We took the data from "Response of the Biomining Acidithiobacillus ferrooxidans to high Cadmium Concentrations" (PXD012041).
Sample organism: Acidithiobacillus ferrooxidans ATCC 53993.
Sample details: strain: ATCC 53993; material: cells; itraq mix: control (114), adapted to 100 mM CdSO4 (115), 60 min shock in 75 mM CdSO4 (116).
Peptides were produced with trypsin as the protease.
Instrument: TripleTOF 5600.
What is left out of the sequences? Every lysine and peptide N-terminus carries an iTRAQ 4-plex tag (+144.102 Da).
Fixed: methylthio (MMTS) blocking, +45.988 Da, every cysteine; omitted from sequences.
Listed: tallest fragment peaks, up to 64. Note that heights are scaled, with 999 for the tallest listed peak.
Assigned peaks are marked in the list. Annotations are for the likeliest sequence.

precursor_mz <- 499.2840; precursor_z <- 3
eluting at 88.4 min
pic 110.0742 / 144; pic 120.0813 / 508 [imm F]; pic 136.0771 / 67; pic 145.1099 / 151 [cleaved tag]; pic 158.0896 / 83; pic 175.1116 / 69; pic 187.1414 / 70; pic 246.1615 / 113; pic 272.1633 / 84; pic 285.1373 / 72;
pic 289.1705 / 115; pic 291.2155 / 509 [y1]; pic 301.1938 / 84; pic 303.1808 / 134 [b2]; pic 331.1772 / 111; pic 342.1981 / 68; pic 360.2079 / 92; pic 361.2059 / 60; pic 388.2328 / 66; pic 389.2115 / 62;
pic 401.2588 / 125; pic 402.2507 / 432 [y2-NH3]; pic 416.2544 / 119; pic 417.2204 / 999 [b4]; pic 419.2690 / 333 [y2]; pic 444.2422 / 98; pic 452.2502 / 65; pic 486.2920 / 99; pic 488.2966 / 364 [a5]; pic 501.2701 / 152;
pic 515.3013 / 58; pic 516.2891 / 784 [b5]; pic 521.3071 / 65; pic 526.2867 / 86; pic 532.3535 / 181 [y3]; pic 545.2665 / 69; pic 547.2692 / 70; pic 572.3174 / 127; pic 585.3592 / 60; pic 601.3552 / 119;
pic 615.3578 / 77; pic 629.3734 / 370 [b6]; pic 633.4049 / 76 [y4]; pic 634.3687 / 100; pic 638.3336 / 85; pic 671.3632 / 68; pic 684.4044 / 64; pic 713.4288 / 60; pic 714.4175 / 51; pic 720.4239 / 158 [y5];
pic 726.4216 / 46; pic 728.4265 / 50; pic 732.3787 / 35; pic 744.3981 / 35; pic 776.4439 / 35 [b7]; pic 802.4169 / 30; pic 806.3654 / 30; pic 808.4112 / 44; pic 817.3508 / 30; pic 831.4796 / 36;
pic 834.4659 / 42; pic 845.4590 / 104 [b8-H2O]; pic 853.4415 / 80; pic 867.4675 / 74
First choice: ASGGVIFSTIQK, low, 45%; ASGGVLFSTIQK, low, 45%
Observed mass: 1494.830 Da